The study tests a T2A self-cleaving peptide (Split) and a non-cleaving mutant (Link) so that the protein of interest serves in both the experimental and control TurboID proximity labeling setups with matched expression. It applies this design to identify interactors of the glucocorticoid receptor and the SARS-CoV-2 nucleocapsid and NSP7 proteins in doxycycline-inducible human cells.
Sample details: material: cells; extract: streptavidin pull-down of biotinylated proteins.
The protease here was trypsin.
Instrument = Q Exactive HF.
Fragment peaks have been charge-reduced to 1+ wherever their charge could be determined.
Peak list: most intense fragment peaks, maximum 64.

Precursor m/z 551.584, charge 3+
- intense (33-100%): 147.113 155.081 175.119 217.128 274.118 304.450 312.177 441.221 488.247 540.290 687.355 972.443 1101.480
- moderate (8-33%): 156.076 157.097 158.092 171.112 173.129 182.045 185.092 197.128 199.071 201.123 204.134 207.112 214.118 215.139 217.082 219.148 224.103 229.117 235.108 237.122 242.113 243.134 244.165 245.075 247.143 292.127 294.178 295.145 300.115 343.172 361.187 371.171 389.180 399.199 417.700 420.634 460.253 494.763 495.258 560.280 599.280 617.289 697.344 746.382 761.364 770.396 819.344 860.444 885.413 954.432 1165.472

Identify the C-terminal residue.
The residue is arginine (R).

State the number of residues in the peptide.
Number of residues: 14.

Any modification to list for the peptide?
Yes. Modification entry: oxidation on M9.

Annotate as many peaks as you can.
| m/z | ion |
|---|---|
| 175.119 | y1 +R |
| 312.177 | y2 +H |
| 441.221 | y3 +E |
| 540.290 | y4 +V |
| 687.355 | y5 +F |
| 417.700 | y6^2+ +M[Oxidation] |
| 1165.472 | y9 +ESD |
| 155.081 | b2 +PG |
| 242.113 | b3 +S |
| 389.180 | b4 +F |
| 488.247 | b5 +V |
| 617.289 | b6 +E |
| 819.344 | b8 +SD |
| 158.092 | y1-NH3 |
| 770.396 | y6-CH4SO |
| 885.413 | y7-CH4SO |
| 224.103 | b3-H2O |
| 371.171 | b4-H2O |
| 599.280 | b6-H2O |
| 214.118 | a3 |
| 361.187 | a4 |
| 460.253 | a5 |
| 199.071 | ES-H2O internal |
| 201.123 | VE-CO internal |
| 207.112 | SF-CO internal |
| 217.082 | ES internal |
| 219.148 | FV-CO internal |
| 229.117 | VE internal |
| 235.108 | SF internal |
| 247.143 | FV internal |
| 274.118 | GSF-H2O internal |
| 292.127 | GSF internal |

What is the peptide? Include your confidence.
PGSFVESDM[Oxidation]FVEHR (almost certain)

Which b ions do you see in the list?
b2, b3, b4, b5, b6 and b8.